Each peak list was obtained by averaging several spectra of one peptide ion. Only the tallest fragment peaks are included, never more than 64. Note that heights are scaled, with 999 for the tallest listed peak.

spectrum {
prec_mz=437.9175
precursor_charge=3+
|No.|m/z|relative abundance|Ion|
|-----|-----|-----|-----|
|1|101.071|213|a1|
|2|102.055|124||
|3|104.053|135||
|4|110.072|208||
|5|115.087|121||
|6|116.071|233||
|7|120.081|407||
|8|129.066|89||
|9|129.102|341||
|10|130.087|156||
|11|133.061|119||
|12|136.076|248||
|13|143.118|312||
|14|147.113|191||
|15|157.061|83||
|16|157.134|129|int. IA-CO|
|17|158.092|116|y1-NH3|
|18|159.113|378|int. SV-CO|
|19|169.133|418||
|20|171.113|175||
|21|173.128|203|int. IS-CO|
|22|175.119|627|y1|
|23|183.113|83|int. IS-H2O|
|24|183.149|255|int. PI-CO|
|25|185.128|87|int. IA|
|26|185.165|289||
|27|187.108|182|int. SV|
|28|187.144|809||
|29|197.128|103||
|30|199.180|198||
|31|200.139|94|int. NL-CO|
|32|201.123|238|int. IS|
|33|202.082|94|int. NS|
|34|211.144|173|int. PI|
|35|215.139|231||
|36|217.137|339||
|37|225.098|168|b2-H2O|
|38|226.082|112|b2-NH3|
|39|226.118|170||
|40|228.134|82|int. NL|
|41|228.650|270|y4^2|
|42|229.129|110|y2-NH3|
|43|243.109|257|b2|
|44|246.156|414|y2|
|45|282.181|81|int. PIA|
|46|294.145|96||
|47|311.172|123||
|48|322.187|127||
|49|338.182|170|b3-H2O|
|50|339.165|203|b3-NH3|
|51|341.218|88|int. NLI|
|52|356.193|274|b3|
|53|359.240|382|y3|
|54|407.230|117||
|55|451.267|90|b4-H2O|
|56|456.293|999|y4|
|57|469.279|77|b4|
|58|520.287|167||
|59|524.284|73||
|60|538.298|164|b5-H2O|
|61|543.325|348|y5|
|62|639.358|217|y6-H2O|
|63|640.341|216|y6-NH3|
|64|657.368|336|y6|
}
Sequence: QNLISVNSPIAR
Est. probability: 0.99
Mods: none
Formula: C56H98N18O18
Theoretical neutral mass: 1310.7306 Da
Explained intensity: 56%
Cleavages seen: 9 of 11
Protein's organism: Escherichia coli

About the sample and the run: Organism of origin: Escherichia coli. Ions fragmented via HCD.